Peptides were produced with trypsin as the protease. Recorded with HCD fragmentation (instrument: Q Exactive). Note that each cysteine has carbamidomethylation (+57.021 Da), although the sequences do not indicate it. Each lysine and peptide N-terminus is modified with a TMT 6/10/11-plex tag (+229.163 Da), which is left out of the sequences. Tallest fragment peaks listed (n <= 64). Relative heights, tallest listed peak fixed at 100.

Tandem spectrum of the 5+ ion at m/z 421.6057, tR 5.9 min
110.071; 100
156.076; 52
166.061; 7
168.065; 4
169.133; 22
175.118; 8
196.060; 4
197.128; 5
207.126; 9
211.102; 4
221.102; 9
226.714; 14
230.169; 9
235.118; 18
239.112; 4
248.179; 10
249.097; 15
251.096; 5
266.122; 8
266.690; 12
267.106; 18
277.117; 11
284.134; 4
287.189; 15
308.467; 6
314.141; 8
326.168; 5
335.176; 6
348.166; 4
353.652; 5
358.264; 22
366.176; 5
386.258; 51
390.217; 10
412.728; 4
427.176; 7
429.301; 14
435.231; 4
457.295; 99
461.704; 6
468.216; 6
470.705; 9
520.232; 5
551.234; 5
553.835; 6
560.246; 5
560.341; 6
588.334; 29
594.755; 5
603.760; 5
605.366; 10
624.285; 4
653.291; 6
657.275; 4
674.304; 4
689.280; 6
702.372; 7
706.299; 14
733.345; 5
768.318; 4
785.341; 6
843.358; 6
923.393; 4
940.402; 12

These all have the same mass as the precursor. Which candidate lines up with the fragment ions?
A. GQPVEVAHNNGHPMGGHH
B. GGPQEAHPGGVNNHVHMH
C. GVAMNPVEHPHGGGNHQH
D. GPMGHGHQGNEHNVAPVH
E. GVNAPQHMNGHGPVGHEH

C, peptide GVAMNPVEHPHGGGNHQH. Count of matched b and y ions: 3 for A, 3 for B, 17 for C, 2 for D and 3 for E.

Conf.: 99%
Peak identities: 156.076 y1 +H; 284.134 y2 +Q; 211.102 y3(2+) +H; 706.299 y7; 353.652 y7(2+); 843.358 y8 +H; 940.402 y9 +P; 470.705 y9(2+); 314.141 y9(3+); 603.760 y11(2+) +EH; 653.291 y12(2+) +V; 468.216 y13(3+) +P; 287.189 b1 +G; 386.258 b2 +V; 457.295 b3 +A; 588.334 b4 +M; 702.372 b5 +N; 266.122 y2-H2O; 267.106 y2-NH3; 689.280 y7-NH3; 923.393 y9-NH3; 594.755 y11-H2O(2+); 358.264 a2; 429.301 a3; 560.341 a4; 169.133 internal PV-CO; 197.128 internal PV; 207.126 internal HP-CO; 235.118 internal HP; 326.168 internal PVE; 348.166 internal VEH-H2O; 366.176 internal VEH; 110.071 imm(H); 230.169 whole tag